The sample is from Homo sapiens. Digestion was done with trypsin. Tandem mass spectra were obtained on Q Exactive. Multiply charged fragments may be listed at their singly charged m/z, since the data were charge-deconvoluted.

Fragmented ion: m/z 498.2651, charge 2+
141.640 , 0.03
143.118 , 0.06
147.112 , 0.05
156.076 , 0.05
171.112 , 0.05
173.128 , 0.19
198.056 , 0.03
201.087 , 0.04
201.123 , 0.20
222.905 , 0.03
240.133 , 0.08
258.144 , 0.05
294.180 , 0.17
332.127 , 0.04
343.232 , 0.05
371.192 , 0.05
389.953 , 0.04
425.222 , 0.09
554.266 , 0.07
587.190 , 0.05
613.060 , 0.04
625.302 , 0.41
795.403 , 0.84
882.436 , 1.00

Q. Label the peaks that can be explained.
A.
mz,ion
147.112,y1 +K
294.180,y2 +F
425.222,y3 +M
554.266,y4 +E
625.302,y5 +A
795.403,y7 +GI
882.436,y8 +S
201.123,b2 +LS
258.144,b3 +G
240.133,b3-H2O
173.128,a2
143.118,int GI-CO
171.112,int GI
201.087,int AE
332.127,int AEM
371.192,int GIAE

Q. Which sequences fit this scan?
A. LSGIAEMFK (prob. 0.99)

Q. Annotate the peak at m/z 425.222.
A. Assignment for m/z 425.222: y3, i.e. the last 3 residues (MFK), charge 1+.

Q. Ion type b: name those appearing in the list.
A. b2 and b3.

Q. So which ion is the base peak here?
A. You are looking at y8 at m/z 882.436, which corresponds to the last 8 residues (SGIAEMFK), charge 1+.

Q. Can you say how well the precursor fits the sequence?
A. A theoretical m/z of 498.2652 puts the error at -0.1 ppm.